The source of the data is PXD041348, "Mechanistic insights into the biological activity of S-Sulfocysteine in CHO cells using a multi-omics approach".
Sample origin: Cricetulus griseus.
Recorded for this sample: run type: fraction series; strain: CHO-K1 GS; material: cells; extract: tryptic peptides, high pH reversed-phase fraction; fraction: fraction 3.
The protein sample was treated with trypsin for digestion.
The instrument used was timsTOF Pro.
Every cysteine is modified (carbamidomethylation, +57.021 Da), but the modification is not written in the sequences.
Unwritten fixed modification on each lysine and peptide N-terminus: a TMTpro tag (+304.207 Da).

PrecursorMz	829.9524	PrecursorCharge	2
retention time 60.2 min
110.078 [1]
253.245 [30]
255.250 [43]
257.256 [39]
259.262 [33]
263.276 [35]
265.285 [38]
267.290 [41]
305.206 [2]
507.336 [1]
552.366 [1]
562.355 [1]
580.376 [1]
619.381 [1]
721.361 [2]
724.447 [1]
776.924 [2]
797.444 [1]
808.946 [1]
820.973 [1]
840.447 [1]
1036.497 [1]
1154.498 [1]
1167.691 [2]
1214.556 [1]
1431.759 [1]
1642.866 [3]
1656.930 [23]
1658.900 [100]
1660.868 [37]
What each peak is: 552.366 -> y2, 840.447 -> y5, 562.355 -> b3, 619.381 -> b4, 1036.497 -> b8, 1658.900 -> precursor
Interpretation: SVAGAEGCATK (90%)
Mods: only the fixed ones; Formula: C57[13C]14H121N15[15N]4O23S; Calculated mass: 1657.8955 Da; Precursor error: -3.1 ppm; Explained intensity: 24%; Neutral mass: 1657.890 Da